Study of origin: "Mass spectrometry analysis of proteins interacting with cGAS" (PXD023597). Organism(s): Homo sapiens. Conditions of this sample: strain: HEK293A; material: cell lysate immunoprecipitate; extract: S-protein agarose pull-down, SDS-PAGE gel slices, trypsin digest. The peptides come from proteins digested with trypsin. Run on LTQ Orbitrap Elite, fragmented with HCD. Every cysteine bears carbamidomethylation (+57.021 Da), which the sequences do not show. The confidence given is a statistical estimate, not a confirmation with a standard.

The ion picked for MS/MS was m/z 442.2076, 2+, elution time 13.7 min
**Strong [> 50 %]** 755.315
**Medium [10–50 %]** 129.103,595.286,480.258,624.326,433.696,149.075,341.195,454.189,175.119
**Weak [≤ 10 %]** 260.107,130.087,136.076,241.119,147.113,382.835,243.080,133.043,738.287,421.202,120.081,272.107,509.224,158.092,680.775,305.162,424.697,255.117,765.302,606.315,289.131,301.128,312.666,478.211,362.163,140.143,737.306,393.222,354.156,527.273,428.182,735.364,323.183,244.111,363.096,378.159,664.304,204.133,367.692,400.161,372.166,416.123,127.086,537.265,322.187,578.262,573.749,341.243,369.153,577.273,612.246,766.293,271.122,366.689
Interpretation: KCDSAFR 99%
Modifications: only the fixed ones
Formula: C36H58N12O12S
Monoisotopic mass: 882.4018 Da
Mass error: -1.3 ppm
Backbone bonds with an ion: 6 of 6
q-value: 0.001
Source protein: Cyclic GMP-AMP synthase (CGAS, Q8N884)
Position in protein: 198-204
Species: Homo sapiens
Precursor neutral mass: 882.401 Da
Specificity: one end was not made by the enzyme
Annotated peaks: 120.081 (Imm-F), 133.043 (Imm-C(cam)), 158.092 (y1-NH3), 175.119 (y1), 271.122 (b2-H2O), 272.107 (b2-NH3), 289.131 (b2), 305.162 (y2-NH3), 322.187 (y2), 363.096 (internal-CDS), 369.153 (y6-H2O++), 378.159 (y6++), 393.222 (y3), 433.696 (precursor-NH3++), 480.258 (y4), 577.273 (y5-H2O), 578.262 (y5-NH3), 595.286 (y5), 737.306 (y6-H2O), 738.287 (y6-NH3), 755.315 (y6)